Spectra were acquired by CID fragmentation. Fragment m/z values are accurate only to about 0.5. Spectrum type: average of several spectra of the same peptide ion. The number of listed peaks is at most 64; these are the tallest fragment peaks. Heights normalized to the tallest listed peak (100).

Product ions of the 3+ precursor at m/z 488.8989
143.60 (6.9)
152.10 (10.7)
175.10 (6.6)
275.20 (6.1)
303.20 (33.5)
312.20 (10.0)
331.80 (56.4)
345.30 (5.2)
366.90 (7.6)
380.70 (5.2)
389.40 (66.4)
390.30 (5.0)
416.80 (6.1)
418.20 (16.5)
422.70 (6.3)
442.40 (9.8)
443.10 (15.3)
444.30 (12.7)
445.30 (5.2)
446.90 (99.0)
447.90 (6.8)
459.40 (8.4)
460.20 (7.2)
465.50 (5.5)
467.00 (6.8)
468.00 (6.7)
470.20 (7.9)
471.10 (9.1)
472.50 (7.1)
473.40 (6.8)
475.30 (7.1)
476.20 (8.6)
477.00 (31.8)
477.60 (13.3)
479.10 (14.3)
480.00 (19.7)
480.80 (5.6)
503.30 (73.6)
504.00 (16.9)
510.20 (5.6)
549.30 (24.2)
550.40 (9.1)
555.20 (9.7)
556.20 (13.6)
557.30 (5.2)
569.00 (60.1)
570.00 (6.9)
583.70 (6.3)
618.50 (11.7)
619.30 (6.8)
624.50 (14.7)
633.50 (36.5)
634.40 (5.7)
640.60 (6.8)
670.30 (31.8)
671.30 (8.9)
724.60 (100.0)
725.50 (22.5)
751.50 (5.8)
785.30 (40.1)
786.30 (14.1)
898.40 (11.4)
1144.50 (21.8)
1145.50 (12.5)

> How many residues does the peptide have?
Residues: 12.

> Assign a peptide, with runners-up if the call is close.
#1 QAEMLDDLMDKR	99%

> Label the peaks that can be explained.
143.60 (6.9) ?
152.10 (10.7) y2(2+)
175.10 (6.6) y1
275.20 (6.1) y4(2+)
303.20 (33.5) y2
312.20 (10.0) b3-NH3
331.80 (56.4) y5(2+)
345.30 (5.2) ?
366.90 (7.6) ?
380.70 (5.2) ?
389.40 (66.4) y6(2+)
390.30 (5.0) ?
416.80 (6.1) ?
418.20 (16.5) y3
422.70 (6.3) y10(3+)
442.40 (9.8) ?
443.10 (15.3) b4-NH3
444.30 (12.7) ?
445.30 (5.2) ?
446.90 (99.0) y7(2+)
447.90 (6.8) ?
459.40 (8.4) ?
460.20 (7.2) ?
465.50 (5.5) ?
467.00 (6.8) ?
468.00 (6.7) ?
470.20 (7.9) ?
471.10 (9.1) ?
472.50 (7.1) ?
473.40 (6.8) ?
475.30 (7.1) ?
476.20 (8.6) ?
477.00 (31.8) ?
477.60 (13.3) ?
479.10 (14.3) ?
480.00 (19.7) ?
480.80 (5.6) ?
503.30 (73.6) y8(2+)
504.00 (16.9) ?
510.20 (5.6) ?
549.30 (24.2) y4
550.40 (9.1) y4 isotope
555.20 (9.7) b5-H2O
556.20 (13.6) b5-NH3
557.30 (5.2) b5-NH3 isotope
569.00 (60.1) y9(2+)
570.00 (6.9) ?
583.70 (6.3) ?
618.50 (11.7) ?
619.30 (6.8) ?
624.50 (14.7) y10-H2O(2+)
633.50 (36.5) y10(2+)
634.40 (5.7) ?
640.60 (6.8) ?
670.30 (31.8) b6-H2O
671.30 (8.9) b6-H2O isotope
724.60 (100.0) ?
725.50 (22.5) ?
751.50 (5.8) ?
785.30 (40.1) b7-H2O
786.30 (14.1) b7-H2O isotope
898.40 (11.4) b8-H2O
1144.50 (21.8) b10-H2O
1145.50 (12.5) b10-H2O isotope

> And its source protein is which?
Adenylate kinase 2, mitochondrial (Ak2, P29410), residues 107 to 118.

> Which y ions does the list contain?
y1, y2, y3, y4, y5, y6, y7, y8, y9 and y10.